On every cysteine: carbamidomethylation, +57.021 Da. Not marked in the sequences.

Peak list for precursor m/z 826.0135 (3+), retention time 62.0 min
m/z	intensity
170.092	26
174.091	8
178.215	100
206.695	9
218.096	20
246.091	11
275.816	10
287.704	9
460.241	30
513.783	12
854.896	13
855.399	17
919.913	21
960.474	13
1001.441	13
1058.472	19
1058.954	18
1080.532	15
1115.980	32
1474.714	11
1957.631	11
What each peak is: 460.241 = y4, 960.474 = y8, 854.896 = y13++, 1058.472 = y16++ +DYE, 1115.980 = y17++ +D, 246.091 = b2 +NM, 218.096 = a2, 855.399 = y13++ 13C
First choice: NMDDYEDFDEK[GG]HSIYPSEK
Probability: 90%
Alternative assignments: none
PTMs: a diglycine remnant of ubiquitin on K11; Explained intensity: 37%; Bonds covered: 5 of 18; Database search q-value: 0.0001; Protein's organism: Homo sapiens; Residues whose order the peaks leave open: N1-M2, D4-E6, D7-K11, H12-Y15, P16-K19

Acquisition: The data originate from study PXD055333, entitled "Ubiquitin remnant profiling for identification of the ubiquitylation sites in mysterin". The sample was obtained from Homo sapiens. Sample details: strain: HEK293T; material: cells; extract: K-ε-GG ubiquitin remnant peptide enrichment. Proteolytic enzyme: trypsin. Recorded with HCD fragmentation (instrument: Orbitrap Fusion Lumos).